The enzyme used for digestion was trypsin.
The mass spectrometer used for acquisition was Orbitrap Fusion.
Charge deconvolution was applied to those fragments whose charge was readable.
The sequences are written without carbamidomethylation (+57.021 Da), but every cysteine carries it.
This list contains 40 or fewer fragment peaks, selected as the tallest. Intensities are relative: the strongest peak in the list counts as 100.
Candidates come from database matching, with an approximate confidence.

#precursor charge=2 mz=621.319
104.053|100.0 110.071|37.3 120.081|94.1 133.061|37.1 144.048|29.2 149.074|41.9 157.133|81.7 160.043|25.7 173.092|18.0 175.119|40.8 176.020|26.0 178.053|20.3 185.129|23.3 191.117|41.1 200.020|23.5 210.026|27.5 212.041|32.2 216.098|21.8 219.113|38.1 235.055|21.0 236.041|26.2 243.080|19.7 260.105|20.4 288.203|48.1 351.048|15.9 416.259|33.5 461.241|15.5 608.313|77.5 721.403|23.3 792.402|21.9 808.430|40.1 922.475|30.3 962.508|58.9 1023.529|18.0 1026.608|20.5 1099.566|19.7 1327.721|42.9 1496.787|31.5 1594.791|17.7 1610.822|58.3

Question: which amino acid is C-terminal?
R = arginine.

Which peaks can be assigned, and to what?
{"y1": 175.119, "y4": 461.241, "y5": 608.313, "y6": 721.403, "y7": 808.430, "y8": 922.475, "y9": 1023.529, "b2": 219.113, "a2": 191.117, "imm(F)": 120.081}

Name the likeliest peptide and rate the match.
FATNSIFTNAR [almost certain]

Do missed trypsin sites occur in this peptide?
None present.